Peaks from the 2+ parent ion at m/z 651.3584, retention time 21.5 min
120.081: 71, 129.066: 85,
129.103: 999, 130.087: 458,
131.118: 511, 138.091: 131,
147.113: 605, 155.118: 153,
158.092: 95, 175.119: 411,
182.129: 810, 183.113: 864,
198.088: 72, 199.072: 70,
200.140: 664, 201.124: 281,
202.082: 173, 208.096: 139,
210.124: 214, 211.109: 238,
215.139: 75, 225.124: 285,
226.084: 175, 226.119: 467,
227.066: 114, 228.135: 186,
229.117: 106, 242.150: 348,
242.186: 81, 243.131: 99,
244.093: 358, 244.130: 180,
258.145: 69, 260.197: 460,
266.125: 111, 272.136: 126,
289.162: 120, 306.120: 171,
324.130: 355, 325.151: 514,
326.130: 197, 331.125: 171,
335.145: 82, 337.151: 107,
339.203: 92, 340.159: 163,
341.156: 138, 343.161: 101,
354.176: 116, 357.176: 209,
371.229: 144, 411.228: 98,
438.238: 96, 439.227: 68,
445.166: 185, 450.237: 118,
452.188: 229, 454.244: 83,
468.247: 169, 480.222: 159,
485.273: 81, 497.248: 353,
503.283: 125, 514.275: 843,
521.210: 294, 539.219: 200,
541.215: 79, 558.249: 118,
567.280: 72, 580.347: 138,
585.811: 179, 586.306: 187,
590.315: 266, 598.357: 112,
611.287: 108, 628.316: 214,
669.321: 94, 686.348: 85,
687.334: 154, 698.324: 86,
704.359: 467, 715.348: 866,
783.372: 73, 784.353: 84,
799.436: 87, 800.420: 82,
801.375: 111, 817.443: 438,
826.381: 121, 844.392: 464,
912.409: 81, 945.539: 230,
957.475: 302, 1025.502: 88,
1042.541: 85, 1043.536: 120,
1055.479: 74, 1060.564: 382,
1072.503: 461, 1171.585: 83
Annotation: 147.113 = y1 | 260.197 = y2 | 503.283 = y4 | 590.315 = y5 | 704.359 = y6 | 817.443 = y7 | 945.539 = y8 | 1060.564 = y9 | 242.150 = b2 | 357.176 = b3 | 485.273 = b4 | 598.357 = b5 | 799.436 = b7 | 129.103 = y1-H2O | 130.087 = y1-NH3 | 242.186 = y2-H2O | 371.229 = y3-H2O | 686.348 = y6-H2O | 687.334 = y6-NH3 | 800.420 = y7-NH3 | 1043.536 = y9-NH3 | 585.811 = y10-H2O²⁺ | 586.306 = y10-NH3²⁺ | 225.124 = b2-NH3 | 468.247 = b4-NH3 | 580.347 = b5-H2O | 331.125 = int SNE | 445.166 = int NSNE
Proposed peptide: IQDKLNSNELK (99%)
Formula: C55H96N16O20; Precursor mass error: +2.7 ppm; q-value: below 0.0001; Source protein: Calcineurin-binding protein cabin-1 (CABIN1, Q9Y6J0); Location: 1103-1113; Taxon: Homo sapiens; Observed mass: 1300.702 Da
Likely interfering peptide: QVDLESNPQNR, charge 2, m/z 650.32; its peaks: 175.119 = y1 | 228.135 = b2 | 289.162 = y2 | 343.161 = b3 | 514.275 = y4 | 628.316 = y5 | 715.348 = y6 | 844.392 = y7 | 957.475 = y8 | 1072.503 = y9

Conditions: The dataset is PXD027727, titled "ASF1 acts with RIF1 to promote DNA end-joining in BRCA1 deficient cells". Sample origin: Homo sapiens. Streptavidin then S-protein tandem affinity purification from NETN lysates; SDS-PAGE, Coomassie bands excised, in-gel trypsin digestion; nano RP-HPLC 5-35% acetonitrile gradient; Q Exactive HF positive mode DDA; Mascot search. Sample details: strain: HEK293T; material: cells; genotype: overexpression of SFB-tagged ASF1A; treatment: bait: SFB-ASF1A; extract: tandem affinity purification. Proteins were proteolysed with trypsin. The peptide ions were fragmented by HCD; the mass spectrometer was Q Exactive HF.